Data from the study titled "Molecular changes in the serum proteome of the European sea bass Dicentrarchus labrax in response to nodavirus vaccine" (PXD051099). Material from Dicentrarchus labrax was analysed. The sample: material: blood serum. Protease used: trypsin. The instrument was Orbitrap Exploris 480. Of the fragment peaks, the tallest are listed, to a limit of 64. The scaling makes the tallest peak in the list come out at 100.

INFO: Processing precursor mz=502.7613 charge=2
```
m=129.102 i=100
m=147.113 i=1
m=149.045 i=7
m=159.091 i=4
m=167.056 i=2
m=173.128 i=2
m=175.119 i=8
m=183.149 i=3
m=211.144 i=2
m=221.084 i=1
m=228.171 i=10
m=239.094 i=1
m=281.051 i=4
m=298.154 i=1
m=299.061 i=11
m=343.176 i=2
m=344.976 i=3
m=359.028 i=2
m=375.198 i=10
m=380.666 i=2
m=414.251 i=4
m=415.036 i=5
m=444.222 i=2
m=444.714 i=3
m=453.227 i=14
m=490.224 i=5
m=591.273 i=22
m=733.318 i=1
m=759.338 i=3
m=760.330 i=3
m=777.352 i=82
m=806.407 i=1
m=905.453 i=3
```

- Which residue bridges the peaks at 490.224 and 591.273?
  The separation is 101.049, consistent with threonine (T) at residue mass 101.048.

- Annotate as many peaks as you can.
  175.12 (y1 +R), 375.20 (y3 +AE), 490.22 (y4 +D), 591.27 (y5 +T), 777.35 (y6 +W), 905.45 (y7 +K), 453.23 (y7++), 228.17 (b2 +VK), 414.25 (b3 +W), 759.34 (y6-H2O), 760.33 (y6-NH3), 380.67 (y6-NH3++), 444.22 (y7-H2O++), 444.71 (y7-NH3++), 211.14 (b2-NH3), 159.09 (imm W)

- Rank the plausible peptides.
  VKWTDAER [very high]

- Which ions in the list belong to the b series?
  b2 and b3.